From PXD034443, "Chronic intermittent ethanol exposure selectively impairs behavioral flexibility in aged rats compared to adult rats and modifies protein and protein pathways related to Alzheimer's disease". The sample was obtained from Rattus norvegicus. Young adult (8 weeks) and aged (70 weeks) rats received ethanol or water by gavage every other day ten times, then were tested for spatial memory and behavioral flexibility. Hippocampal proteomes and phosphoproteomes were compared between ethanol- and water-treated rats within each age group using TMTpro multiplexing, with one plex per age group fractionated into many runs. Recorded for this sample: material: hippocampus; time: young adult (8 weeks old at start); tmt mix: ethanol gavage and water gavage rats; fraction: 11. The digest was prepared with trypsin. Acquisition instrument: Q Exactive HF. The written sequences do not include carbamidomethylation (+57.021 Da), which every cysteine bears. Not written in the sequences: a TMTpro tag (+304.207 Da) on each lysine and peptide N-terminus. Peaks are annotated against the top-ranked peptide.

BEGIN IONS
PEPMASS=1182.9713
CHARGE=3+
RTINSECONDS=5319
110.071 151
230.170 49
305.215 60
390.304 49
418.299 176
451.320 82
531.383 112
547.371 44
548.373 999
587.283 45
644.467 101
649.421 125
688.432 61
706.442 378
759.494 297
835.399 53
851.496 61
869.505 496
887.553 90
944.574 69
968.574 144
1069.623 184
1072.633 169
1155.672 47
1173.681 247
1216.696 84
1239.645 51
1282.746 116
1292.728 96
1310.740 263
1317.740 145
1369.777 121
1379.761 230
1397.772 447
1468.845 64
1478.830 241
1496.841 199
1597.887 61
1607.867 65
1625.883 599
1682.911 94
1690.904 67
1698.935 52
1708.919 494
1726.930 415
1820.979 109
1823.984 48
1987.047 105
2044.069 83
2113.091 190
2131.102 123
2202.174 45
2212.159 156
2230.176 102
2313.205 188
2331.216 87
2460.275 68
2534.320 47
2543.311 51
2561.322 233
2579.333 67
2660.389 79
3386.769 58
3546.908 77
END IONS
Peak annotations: 110.071 (Imm-H), 305.215 (cleaved tag), 390.304 (a1), 418.299 (b1), 451.320 (y1), 531.383 (b2), 548.373 (y2), 644.467 (b3), 649.421 (y3), 688.432 (y4-18), 706.442 (y4), 759.494 (b4), 851.496 (y5-18), 869.505 (y5), 887.553 (b5), 944.574 (b6), 968.574 (y6), 1069.623 (y7), 1072.633 (b7), 1155.672 (b8-18), 1173.681 (b8), 1216.696 (y8), 1239.645 (b20(2+)), 1282.746 (a9), 1292.728 (b9-18), 1310.740 (b9), 1317.740 (y9), 1369.777 (a10), 1379.761 (b10-18), 1397.772 (b10), 1468.845 (a11), 1478.830 (b11-18), 1496.841 (b11), 1597.887 (a12), 1607.867 (b12-18), 1625.883 (b12), 1698.935 (a13), 1708.919 (b13-18), 1726.930 (b13), 1820.979 (y14), 1823.984 (b14), 1987.047 (b15), 2044.069 (b16), 2113.091 (b17-18), 2131.102 (b17), 2202.174 (a18), 2212.159 (b18-18), 2230.176 (b18), 2313.205 (b19-18), 2331.216 (b19), 2460.275 (b20-18), 2561.322 (b21-18), 2579.333 (b21), 3546.908 (precursor)
Ranking:
#1 ILLDQGQTHSVETPYGSVTFTVYGTPK, high, 99%
PTMs: only the fixed ones
Formula: C149[13C]14H254N34[15N]4O49
Mass error: +0.5 ppm
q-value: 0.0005
Protein match: Protein NDRG2 (Ndrg2, Q8VBU2)
Location: 33-59
Protein's organism: Rattus norvegicus
Neutral mass: 3545.892 Da
Stretches of unproven order: none